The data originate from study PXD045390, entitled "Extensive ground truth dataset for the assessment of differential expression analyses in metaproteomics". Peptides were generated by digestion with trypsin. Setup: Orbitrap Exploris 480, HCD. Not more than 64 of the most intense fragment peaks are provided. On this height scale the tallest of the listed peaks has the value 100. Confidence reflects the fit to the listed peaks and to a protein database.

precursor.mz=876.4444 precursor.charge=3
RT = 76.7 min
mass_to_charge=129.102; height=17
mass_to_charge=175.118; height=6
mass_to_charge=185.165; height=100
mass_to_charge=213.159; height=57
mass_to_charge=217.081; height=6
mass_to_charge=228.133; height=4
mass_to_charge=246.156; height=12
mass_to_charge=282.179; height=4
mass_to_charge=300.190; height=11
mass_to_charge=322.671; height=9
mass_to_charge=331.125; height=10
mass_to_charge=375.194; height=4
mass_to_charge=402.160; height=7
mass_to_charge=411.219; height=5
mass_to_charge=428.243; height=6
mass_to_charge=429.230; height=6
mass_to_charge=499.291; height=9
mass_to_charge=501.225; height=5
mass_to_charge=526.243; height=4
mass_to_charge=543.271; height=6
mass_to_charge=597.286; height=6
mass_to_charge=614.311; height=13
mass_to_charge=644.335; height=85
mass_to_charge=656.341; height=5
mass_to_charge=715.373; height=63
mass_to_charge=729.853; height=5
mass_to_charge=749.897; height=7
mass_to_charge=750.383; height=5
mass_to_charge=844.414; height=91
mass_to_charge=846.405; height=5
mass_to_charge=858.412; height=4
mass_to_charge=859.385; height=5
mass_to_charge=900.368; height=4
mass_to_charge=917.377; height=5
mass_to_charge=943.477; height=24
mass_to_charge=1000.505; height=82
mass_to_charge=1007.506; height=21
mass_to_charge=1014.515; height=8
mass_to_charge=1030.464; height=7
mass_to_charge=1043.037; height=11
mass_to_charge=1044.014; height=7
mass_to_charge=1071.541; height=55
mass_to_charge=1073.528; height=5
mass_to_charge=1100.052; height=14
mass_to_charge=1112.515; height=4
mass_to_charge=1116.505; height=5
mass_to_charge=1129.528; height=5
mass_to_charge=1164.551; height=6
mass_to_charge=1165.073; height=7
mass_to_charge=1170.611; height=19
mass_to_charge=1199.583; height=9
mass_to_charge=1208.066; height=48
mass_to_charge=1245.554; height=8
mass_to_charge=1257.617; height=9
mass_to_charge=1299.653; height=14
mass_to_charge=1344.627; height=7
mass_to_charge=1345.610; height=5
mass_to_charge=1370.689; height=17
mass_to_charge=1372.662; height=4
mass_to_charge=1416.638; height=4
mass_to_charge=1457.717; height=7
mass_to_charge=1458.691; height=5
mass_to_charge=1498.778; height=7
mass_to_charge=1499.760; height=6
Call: IVSENAGTEEVKAEVAGVEAPTAEAR (confident)
Modified residues: none; Formula: C110H183N31O43; Calculated monoisotopic mass: 2626.3086 Da; Precursor error: +1.1 ppm; Share of listed intensity explained: 86%; Bond coverage: 19 of 25; Source protein: HlyD secretion protein (RL4180, Q1MBL4); Taxon: Rhizobium johnstonii; Residues the ladder does not order: I1-V2, G7-E10, P21-A23
Marked peaks: 175.12 y1, 185.17 a2, 213.16 b2, 217.08 int. SE, 228.13 int. VAG, 246.16 y2, 282.18 b3-18, 300.19 b3, 322.67 y6^2, 331.13 int. SEN, 375.19 y3, 402.16 int. SENA, 411.22 b4-18, 429.23 b4, 526.24 b5-17, 543.27 b5, 597.29 b6-17, 614.31 b6, 644.34 y6, 715.37 y7, 749.90 y15^2, 844.41 y8, 943.48 y9, 1000.51 y10, 1007.51 y20^2, 1030.46 b10, 1043.04 y21^2, 1071.54 y11, 1100.05 y22^2, 1112.52 b11-17, 1129.53 b11, 1164.55 y23^2, 1170.61 y12, 1199.58 y24-17^2, 1208.07 y24^2, 1257.62 b12, 1299.65 y13, 1370.69 y14, 1457.72 b14, 1498.78 y15